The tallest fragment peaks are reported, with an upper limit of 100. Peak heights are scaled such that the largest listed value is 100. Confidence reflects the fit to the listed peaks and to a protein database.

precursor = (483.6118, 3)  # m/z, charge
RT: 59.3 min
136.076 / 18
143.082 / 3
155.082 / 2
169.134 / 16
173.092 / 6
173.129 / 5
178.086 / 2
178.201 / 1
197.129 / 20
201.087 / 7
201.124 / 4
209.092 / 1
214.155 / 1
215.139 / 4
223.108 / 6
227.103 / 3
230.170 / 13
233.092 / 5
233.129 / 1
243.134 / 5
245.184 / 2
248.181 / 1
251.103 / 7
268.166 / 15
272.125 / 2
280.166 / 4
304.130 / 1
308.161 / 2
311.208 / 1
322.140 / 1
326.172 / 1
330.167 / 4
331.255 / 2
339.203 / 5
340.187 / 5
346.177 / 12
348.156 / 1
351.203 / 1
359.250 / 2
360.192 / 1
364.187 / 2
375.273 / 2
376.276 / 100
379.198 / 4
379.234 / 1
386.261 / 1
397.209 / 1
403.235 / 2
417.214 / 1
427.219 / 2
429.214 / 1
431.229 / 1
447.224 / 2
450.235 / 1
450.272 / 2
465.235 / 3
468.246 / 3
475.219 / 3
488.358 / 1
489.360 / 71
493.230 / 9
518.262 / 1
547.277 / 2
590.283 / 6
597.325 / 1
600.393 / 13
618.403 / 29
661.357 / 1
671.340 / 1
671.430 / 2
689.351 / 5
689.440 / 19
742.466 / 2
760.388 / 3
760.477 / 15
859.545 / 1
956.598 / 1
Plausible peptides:
1. YSLEPVAAELK[TMT6plex] | high, 99%
Modifications: a TMT 6/10/11-plex tag on K11
Chemical formula: C64[13C]4H110N13[15N]O20
Calculated mass: 1447.8125 Da
Error: +0.7 ppm
Share of listed intensity explained: 91%
Bonds covered: 9 of 10
Protein's organism: Mus musculus
Order not fixed by the main ion series: Y1-S2
Fragment assignments: y(1) (376.276) | y(2) (489.360) | y(3) (618.403) | int. PV (197.129) | y(4) (689.440) | immonium Y (136.076) | int. PV-CO (169.134) | y(5) (760.477) | int. PVA (268.166) | intact tag (230.170) | y(3)-H2O (600.393) | b(3)-H2O (346.177) | b(4) (493.230) | b(2) (251.103) | int. AE (201.087) | b(5) (590.283) | a(2) (223.108) | int. AE-CO (173.092) | b(6) (689.351) | int. LE (243.134) | int. PVAA (339.203) | int. SL-CO (173.129) | int. LEP (340.187) | b(2)-H2O (233.092) | int. SL (201.124) | int. SLE (330.167) | int. LE-CO (215.139) | int. AA (143.082) | int. EP (227.103) | a(4) (465.235) | int. PVAAE (468.246) | b(4)-H2O (475.219) | b(7) (760.388) | int. SLEP (427.219) | int. AAE (272.125) | b(3) (364.187) | y(1)-NH3 (359.250) | y(5)-H2O (742.466) | y(4)-H2O (671.430) | int. EPV-H2O (308.161) | y(2)^2 (245.184) | y(6) (859.545) | int. EP-H2O (209.092) | b(6)-H2O (671.340) | a(6) (661.357) | y(7) (956.598) | int. EPVA (397.209) | int. EPV (326.172)

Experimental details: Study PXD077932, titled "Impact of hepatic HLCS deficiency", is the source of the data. Taxon: Mus musculus. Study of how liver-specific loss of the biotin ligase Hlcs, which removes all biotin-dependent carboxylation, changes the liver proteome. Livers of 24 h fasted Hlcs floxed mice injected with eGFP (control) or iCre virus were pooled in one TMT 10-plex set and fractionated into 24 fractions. The sample: run type: fraction series; material: liver; genotype: Hlcs floxed; time: 24 h fasted; tmt mix: eGFP-injected control and iCre-injected Hlcs liver knockout; fraction: 19. The proteins had been digested by trypsin. Data were collected with HCD fragmentation on Orbitrap Fusion Lumos.